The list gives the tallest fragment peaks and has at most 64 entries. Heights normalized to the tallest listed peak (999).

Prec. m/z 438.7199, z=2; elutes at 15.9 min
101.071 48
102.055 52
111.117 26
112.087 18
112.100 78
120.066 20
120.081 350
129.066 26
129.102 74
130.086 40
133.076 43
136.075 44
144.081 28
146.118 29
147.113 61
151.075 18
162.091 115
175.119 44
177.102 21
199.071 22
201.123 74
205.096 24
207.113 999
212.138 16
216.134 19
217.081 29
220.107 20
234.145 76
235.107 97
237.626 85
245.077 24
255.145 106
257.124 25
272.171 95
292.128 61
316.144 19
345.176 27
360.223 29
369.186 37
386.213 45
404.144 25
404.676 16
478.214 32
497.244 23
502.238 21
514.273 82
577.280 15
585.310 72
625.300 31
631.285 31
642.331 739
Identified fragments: y1 175.119, y2 272.171, y3 386.213, y4 514.273, y5 585.310, y6 642.331, b2 235.107, b3 292.128, y2-17 255.145, y3-17 369.186, y4-17 497.244, y6-17 625.300, a2 207.113, int. GA 129.066, int. FG-28 177.102, int. FG 205.096, int. GAQ 257.124, Q immonium 101.071, R-17 immonium 112.087, F immonium 120.081
Proposed peptide: SFGAQNPR
How sure: near certain, 99%
Modified residues: none
Molecular formula: C37H57N13O12
Matched intensity: 71%
Bonds covered: 6 of 7
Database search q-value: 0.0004
Order taken from the database: S1-F2

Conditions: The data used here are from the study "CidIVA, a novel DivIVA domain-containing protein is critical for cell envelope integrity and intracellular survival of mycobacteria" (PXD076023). Recorded for this sample: organism: Mycobacterium smegmatis; material: cell lysate immunoprecipitate; treatment: anti-FLAG pull-down; time: 12 h growth. The digesting enzyme was trypsin. The peptide ions were fragmented by HCD; the mass spectrometer was orbitrap.